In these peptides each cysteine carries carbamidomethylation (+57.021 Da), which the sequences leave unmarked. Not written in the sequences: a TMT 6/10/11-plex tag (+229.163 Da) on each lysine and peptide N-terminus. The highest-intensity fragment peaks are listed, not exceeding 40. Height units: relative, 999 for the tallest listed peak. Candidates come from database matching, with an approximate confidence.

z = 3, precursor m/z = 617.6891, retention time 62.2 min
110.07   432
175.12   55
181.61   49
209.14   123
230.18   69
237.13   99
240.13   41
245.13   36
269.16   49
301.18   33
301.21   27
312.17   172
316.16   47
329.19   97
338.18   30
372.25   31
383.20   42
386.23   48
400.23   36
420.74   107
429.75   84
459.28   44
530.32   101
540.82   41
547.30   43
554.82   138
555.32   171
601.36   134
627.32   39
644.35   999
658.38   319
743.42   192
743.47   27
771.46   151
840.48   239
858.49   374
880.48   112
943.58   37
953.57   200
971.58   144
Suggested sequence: AASAAGLSIHVPFAPGR
Posterior probability: 99%
Elemental formula: C81[13C]4H136N23[15N]O22 | Mass error: +4.8 ppm | Matched intensity: 90% | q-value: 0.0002 | Protein: Catalase-peroxidase 1 (katG1, Q7A978)
Fragment matches: 644.35 y6, 110.07 immonium H, 858.49 b8, 658.38 b6, 840.48 b8-H2O, 953.57 b9-H2O, 743.42 y7, 312.17 y3-NH3, 555.32 b10++ M+1, 771.46 b7, 971.58 b9, 554.82 b10++, 601.36 b5, 209.14 internal HV-CO, 880.48 y8, 530.32 b4, 237.13 internal HV, 329.19 y3, 175.12 y1, 316.16 internal PFA, 459.28 b3, 547.30 y5, 383.20 y4-NH3, 627.32 y6-NH3, 943.58 a9, 400.23 y4, 245.13 internal PF, 372.25 b2, 338.18 internal SIH, 301.21 b1, 743.47 a7

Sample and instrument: The sample derives from Escherichia coli. Conditions of this sample: strain: DH5-alpha; material: cell lysate digest; medium: LB broth. Proteolysis was carried out with trypsin. Acquisition: HCD on Orbitrap Fusion.